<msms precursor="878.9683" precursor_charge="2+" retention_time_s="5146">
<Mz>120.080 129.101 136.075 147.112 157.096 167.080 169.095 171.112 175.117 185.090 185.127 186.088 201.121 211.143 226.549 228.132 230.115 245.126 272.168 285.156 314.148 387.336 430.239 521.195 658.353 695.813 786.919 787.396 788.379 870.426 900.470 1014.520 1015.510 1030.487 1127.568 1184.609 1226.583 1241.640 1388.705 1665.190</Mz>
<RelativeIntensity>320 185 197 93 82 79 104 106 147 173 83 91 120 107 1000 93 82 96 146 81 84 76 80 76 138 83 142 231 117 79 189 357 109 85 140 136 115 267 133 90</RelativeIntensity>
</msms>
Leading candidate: LAPSFGGINLEDISAPR
Estimated probability: 0.50
Runners-up: IAPSFGGINLEDISAPR (0.50)
I/L variants: identical fragment masses.
Explained peaks for the leading candidate: 120.080: imm. F, 175.117: y1, 185.127: b2, 228.132: internal GGI, 272.168: y2, 285.156: internal GIN, 430.239: y4, 658.353: y6, 786.919: y15(2+), 787.396: y7, 900.470: y8, 1014.520: y9, 1184.609: y11, 1241.640: y12, 1388.705: y13

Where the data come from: Recorded for this sample: material: tomb wall material. Protein digestion was performed with trypsin. The peptides were measured on Orbitrap Exploris 480.